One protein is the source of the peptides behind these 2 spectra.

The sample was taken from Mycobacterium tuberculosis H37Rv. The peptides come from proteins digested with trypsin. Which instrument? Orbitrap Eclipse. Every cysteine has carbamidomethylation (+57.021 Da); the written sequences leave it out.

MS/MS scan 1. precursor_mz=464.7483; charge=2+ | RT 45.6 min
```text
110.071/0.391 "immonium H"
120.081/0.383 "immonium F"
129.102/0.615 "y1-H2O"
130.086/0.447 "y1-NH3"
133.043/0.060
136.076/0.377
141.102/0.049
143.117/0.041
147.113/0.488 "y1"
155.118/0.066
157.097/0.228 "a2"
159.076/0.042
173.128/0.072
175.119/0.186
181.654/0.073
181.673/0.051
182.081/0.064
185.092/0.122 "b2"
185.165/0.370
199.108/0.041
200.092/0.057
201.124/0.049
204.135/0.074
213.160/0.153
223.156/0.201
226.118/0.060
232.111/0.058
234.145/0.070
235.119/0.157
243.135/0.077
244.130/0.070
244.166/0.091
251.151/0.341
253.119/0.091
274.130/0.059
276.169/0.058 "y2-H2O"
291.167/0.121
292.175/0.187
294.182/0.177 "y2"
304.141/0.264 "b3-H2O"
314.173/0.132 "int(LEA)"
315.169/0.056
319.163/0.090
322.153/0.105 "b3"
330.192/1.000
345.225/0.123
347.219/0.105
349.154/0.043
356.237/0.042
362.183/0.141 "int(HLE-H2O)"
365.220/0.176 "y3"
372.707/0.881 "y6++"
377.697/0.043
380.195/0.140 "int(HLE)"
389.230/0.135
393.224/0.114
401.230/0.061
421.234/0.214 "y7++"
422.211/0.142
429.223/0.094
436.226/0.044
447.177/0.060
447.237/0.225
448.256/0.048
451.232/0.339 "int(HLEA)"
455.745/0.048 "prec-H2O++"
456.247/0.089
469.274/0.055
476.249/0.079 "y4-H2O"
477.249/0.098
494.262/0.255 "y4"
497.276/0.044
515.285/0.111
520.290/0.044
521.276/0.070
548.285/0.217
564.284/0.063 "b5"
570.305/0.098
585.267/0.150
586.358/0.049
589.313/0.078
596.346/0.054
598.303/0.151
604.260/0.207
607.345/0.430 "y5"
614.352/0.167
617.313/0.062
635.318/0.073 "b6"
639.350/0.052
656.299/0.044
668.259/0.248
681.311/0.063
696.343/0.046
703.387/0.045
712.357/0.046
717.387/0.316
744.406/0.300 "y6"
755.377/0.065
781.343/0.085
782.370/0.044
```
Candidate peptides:
- SPHLEAFK (prob. 99%)
Another precursor seems to contribute: KAYGGAYCVMGSK [z=3] - y2 234.145, y3 291.167, y4 422.211, b5 477.249, y5 521.276, b6 548.285, y6 681.311

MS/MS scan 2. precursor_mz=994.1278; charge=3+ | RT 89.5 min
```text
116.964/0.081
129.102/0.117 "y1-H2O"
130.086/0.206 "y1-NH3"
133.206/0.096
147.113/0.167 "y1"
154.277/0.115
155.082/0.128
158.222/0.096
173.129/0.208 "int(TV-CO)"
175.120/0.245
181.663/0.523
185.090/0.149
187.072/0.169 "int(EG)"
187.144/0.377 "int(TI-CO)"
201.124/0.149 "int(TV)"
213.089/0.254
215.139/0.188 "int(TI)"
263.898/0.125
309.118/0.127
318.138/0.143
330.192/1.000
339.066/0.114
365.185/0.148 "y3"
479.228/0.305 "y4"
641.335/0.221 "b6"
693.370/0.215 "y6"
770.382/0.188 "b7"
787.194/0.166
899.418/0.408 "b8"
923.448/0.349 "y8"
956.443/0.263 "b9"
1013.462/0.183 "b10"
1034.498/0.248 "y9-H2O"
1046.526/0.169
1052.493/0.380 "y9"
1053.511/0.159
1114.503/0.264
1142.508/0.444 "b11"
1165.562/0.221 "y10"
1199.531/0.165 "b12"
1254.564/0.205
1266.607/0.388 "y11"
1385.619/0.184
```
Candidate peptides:
- RTPASQEEGGEGGEETVTIETETLNSMK (prob. 99%)

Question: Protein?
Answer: Chaperone protein HtpG (htpG, P9WMJ7).

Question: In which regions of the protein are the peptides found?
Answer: RTPASQEEGGEGGEETVTIETETLNSMK (221-248), SPHLEAFK (459-466).

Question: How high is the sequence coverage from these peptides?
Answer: 6% coverage, from 36 of 647 residues.